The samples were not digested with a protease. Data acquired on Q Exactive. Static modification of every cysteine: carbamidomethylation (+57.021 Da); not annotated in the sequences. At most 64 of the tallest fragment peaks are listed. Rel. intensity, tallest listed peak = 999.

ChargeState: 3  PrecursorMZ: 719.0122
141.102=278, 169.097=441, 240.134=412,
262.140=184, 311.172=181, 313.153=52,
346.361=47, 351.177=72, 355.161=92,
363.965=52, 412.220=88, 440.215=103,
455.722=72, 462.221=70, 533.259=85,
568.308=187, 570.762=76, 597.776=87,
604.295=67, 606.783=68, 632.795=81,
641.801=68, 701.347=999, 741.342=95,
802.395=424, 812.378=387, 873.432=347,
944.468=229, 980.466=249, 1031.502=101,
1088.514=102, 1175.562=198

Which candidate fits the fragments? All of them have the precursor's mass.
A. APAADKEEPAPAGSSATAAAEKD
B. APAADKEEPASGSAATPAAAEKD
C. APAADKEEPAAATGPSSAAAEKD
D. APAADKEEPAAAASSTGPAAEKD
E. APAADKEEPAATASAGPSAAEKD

Which one? B, APAADKEEPASGSAATPAAAEKD. Compare the matched b and y ions: 10 for A, 18 for B, 10 for C, 9 for D and 9 for E.

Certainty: confident
Peaks accounted for: a(2) 141.10, b(2) 169.10, b(3) 240.13, y(2) 262.14, b(4) 311.17, int. PASG 313.15, y(7) 2+ 351.18, int. PAAD 355.16, int. PAAAE 440.22, y(4) 462.22, y(5) 533.26, int. PAAAEK 568.31, y(6) 604.30, b(14)-H2O 2+ 632.80, b(14) 2+ 641.80, y(7) 701.35, y(8) 802.40, b(8) 812.38, y(9) 873.43, y(10) 944.47, b(10) 980.47, y(11) 1031.50, y(12) 1088.51, y(13) 1175.56